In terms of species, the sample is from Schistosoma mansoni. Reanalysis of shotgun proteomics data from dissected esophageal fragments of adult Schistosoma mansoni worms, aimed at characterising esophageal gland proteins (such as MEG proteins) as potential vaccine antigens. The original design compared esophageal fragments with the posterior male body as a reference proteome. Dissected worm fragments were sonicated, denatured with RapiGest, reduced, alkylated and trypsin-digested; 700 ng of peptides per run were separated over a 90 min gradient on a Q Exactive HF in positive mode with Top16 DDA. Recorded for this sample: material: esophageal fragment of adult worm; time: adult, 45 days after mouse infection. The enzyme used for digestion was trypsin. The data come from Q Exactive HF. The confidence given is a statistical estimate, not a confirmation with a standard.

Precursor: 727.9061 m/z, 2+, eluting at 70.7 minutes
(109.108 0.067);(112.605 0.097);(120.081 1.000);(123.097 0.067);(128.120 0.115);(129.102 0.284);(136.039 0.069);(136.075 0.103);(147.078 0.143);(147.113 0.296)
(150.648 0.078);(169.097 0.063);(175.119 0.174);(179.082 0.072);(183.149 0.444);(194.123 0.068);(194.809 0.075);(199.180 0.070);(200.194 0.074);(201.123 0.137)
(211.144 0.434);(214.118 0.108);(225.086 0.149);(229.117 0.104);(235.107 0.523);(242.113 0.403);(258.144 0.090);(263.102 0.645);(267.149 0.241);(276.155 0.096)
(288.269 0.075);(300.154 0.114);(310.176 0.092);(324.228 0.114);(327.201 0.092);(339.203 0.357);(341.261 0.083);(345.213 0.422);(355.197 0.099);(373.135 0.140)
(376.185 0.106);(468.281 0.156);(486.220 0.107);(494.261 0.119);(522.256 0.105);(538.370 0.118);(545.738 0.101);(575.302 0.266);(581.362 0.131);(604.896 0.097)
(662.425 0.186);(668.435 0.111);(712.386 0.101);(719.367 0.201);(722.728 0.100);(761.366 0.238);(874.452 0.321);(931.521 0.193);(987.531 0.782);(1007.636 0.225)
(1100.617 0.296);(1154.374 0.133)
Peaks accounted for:
mz,ion
129.102,y1-H2O
147.113,y1
214.118,a2
242.113,b2
258.144,y2-H2O
276.155,y2
300.154,internal LAD
324.228,internal PLI
327.201,a3
355.197,b3
373.135,internal ADAD
468.281,b4
575.302,y5
581.362,b5
761.366,y7
874.452,y8
987.531,y9
1100.617,y10
Putative IDs:
  (cam)-SPLIILADADIEK (50%)
Neutral mass: 1453.798 Da